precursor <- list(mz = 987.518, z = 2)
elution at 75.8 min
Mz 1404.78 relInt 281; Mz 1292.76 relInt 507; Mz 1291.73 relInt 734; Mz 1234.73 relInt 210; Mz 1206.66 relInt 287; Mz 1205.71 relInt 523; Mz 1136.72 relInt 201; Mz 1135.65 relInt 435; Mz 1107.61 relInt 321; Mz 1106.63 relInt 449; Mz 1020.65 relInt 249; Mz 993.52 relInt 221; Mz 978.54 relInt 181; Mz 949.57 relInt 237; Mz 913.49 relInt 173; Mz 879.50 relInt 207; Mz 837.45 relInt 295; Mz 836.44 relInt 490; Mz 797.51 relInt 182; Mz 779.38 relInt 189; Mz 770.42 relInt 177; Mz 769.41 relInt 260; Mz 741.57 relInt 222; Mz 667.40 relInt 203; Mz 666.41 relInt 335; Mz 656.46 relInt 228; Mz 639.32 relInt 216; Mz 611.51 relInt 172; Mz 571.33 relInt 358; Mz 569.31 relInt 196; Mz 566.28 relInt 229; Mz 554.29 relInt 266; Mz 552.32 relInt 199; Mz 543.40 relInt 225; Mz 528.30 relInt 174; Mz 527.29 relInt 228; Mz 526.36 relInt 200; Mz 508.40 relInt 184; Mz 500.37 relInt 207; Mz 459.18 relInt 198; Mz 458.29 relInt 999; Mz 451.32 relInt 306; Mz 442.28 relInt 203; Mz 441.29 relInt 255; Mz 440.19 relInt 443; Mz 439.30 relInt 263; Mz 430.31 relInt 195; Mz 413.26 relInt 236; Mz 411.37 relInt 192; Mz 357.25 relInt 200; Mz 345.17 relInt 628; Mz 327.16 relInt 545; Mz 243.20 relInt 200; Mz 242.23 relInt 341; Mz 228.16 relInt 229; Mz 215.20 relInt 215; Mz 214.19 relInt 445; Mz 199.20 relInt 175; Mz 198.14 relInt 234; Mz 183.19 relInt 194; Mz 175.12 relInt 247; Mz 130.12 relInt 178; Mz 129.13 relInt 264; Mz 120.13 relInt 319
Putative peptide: [Carbamidomethyl]-ALENGNIVLNSLLDFER
Confidence: very likely
PTMs: carbamidomethylation on the N-terminus | Calculated mass: 1973.0218 Da | Intensity explained: 27% | Bonds covered: 10 of 16 | Source protein: Uncharacterized protein (A0A913X7I8) | Location: 1973-1989 | Species: Exaiptasia diaphana | Precursor neutral mass: 1973.021 Da
Peaks accounted for: 175.12: y1 | 451.32: y3 | 566.28: y4 | 879.50: y7 | 993.52: y8 | 1106.63: y9 | 1205.71: y10 | 129.13: b1 | 242.23: b2 | 656.46: b6 | 769.41: b7 | 639.32: b6-NH3 | 214.19: a2 | 978.54: p-H2O++ | 120.13: imm. F | 1107.61: y9 iso1 | 1206.66: y10 iso1

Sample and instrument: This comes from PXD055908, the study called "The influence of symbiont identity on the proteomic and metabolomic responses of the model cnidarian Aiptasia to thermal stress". Sample origin: Exaiptasia diaphana. Sample conditions: material: host tissue fraction (symbionts removed). The digesting enzyme was trypsin. Recorded with HCD fragmentation (instrument: Orbitrap Fusion Lumos). Fragments were measured at unit resolution, so match them within 0.5 m/z.